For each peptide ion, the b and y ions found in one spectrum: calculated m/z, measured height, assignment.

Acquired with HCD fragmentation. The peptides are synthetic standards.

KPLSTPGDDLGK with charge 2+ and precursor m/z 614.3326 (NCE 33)
147.113 100 y1
204.134 61 y2
226.155 32 b2
317.218 51 y3
339.239 19 b3
432.245 14 y4
512.769 8 b10²⁺
527.319 18 b5
541.280 17 b11²⁺
547.272 12 y5
550.285 64 y11²⁺
701.346 91 y7
796.420 19 b8
802.394 18 y8
889.426 53 y9
911.447 29 b9
1002.510 39 y10
1024.531 12 b10
1081.552 11 b11
1099.563 68 y11

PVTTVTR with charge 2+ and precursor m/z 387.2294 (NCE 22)
175.119 4 y1
197.128 43 b2
298.176 5 b3
375.235 4 y3
476.283 10 y4
577.330 100 y5
676.399 20 y6

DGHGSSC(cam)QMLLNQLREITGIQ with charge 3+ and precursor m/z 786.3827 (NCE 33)
147.076 100 y1
260.160 28 y2
310.115 5 b3
317.182 2 y3
367.136 3 b4
415.148 2 b8²⁺
418.230 5 y4
454.168 1 b5
480.669 2 b9²⁺
537.211 4 b10²⁺
541.200 2 b6
816.457 1 y7
829.289 6 b8
913.917 15 b16²⁺
960.330 5 b9
970.459 8 b17²⁺
1020.983 3 b18²⁺
1049.494 19 b19²⁺
1073.414 3 b10
1106.036 5 b20²⁺
1171.643 3 y10
1186.498 2 b11

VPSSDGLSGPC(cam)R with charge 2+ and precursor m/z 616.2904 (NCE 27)
175.119 2 y1
197.128 8 b2
284.160 3 b3
371.193 1 b4
432.202 3 y3
486.219 4 b5
489.224 7 y4
518.230 1 y10²⁺
543.241 1 b6
566.756 100 y11²⁺
576.256 14 y5
656.325 2 b7
689.340 2 y6
743.357 1 b8
746.361 10 y7
800.378 1 b9
861.388 5 y8
948.420 8 y9
1035.452 22 y10
1132.505 5 y11